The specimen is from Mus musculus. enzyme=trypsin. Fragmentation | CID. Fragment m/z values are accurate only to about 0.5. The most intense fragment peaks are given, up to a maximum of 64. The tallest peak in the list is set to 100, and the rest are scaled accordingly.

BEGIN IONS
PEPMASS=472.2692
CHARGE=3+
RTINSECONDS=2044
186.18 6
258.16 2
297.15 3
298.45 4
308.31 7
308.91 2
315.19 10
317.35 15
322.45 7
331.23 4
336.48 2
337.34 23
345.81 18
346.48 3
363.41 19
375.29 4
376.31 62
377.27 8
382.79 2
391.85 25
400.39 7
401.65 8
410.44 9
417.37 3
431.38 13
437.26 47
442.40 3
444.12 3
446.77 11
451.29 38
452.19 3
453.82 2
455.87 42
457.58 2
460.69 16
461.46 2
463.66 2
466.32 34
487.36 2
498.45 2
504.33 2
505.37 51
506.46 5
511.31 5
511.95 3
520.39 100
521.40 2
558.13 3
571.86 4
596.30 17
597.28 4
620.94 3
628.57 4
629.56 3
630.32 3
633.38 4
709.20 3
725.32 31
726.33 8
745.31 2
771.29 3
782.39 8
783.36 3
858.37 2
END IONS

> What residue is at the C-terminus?
Lysine (K)

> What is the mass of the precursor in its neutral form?
With 1.00728 as the proton mass, (m/z − 1.00728) × 3 = 1413.786 Da.

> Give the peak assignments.
520.39	b8^2
376.31	y1
505.37	y2
455.87	b7^2
466.32	precursor-H2O^3
725.32	b5
391.85	b6^2
363.41	b5^2
345.81	y4^2
596.30	b4
317.35	y3^2
446.77	b7-H2O^2
410.44	y5^2
782.39	b6
726.33	b5 M+1
377.27	y1 M+1
506.46	y2 M+1
633.38	y3
597.28	b4 M+1
331.23	b1
783.36	b6 M+1

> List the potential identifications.
(tmt)-TPPAEGQEK(tmt) (0.99)

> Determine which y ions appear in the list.
y1, y2, y3, y4 and y5.

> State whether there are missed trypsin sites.
No.